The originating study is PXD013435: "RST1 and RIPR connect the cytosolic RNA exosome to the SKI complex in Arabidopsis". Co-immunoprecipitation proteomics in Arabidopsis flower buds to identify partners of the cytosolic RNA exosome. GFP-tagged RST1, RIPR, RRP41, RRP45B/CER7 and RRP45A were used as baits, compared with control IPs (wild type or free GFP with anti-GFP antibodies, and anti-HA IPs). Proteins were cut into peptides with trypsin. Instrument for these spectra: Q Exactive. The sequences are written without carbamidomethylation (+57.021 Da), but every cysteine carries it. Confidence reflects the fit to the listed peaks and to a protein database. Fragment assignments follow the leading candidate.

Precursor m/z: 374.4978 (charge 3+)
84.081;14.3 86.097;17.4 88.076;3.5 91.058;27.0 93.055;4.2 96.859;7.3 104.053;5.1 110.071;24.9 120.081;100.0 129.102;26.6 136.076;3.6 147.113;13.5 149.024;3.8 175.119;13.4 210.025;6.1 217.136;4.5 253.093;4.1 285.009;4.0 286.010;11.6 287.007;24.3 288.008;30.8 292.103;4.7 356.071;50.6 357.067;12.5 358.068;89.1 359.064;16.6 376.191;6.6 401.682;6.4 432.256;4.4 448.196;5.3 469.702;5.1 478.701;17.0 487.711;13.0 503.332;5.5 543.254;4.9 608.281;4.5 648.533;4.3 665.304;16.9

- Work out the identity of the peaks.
  * 175.119 = y1 +R
* 376.191 = y3 +NS
* 608.281 = y5 +TM
* 665.304 = y6 +G
* 401.682 = y7^2 +H
* 487.711 = y9^2 +GD
* 478.701 = y9-H2O^2
* 104.053 = Imm-M
* 110.071 = Imm-H
* 120.081 = Imm-F

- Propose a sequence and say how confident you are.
    FGDHGTMNSR (99%)

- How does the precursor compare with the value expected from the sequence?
  Theoretical m/z = 374.4979, thus error = -0.4 ppm.

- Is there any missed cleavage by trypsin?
  None were missed.